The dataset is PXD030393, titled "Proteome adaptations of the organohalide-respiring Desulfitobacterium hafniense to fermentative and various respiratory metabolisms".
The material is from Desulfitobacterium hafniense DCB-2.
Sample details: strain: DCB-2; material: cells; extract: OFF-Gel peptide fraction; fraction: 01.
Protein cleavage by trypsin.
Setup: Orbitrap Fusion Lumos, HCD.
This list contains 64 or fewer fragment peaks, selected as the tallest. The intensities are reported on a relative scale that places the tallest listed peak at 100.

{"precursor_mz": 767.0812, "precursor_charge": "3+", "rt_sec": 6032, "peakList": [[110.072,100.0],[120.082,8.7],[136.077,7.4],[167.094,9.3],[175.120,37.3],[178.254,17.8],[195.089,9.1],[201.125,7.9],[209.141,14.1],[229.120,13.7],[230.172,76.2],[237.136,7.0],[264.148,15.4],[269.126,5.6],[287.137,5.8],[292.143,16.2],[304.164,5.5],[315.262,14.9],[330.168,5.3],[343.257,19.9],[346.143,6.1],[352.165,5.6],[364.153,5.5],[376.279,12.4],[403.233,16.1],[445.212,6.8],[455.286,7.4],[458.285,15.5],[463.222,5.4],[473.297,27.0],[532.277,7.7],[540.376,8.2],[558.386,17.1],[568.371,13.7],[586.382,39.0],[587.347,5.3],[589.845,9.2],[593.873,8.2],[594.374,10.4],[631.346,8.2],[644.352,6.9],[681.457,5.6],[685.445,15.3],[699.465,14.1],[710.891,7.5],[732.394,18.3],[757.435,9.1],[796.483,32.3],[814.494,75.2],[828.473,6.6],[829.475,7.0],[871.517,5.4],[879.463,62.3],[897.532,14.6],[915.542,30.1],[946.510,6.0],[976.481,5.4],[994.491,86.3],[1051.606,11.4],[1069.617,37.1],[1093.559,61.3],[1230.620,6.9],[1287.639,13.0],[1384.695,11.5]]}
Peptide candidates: no peptide assigned
Precursor neutral mass: 2298.222 Da